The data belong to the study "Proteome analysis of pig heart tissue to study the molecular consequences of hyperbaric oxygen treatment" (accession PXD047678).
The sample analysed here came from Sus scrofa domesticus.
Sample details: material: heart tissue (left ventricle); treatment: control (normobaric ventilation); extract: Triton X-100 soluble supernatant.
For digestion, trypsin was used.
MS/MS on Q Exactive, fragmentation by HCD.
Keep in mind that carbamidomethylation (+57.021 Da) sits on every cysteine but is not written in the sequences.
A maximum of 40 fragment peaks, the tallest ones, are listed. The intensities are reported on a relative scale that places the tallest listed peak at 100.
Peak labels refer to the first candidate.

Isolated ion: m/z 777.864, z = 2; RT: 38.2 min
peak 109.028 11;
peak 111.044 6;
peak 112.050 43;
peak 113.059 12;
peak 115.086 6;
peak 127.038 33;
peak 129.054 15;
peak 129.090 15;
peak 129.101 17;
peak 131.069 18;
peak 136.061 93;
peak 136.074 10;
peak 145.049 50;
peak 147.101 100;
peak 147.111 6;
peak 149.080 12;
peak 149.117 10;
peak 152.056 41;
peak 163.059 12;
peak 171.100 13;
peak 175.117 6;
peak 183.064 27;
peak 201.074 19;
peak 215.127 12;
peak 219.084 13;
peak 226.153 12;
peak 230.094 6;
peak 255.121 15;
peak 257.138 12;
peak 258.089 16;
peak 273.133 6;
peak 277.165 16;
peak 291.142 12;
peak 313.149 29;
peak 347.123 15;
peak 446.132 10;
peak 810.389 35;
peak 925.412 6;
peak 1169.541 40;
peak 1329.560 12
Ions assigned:
175.117: y1
810.389: y7
925.412: y8
1169.541: y10
1329.560: y11
226.153: b2
136.074: imm. Y
Assignment: KPCPFDGGVYVCR (prob. 0.90)
Chemical formula: C68H103N19O19S2; Calculated monoisotopic mass: 1553.7119 Da; Intensity explained: 14%; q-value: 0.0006; Observed mass: 1553.713 Da; Residues the ladder does not order: K1-P2, P4-F5, G7-C12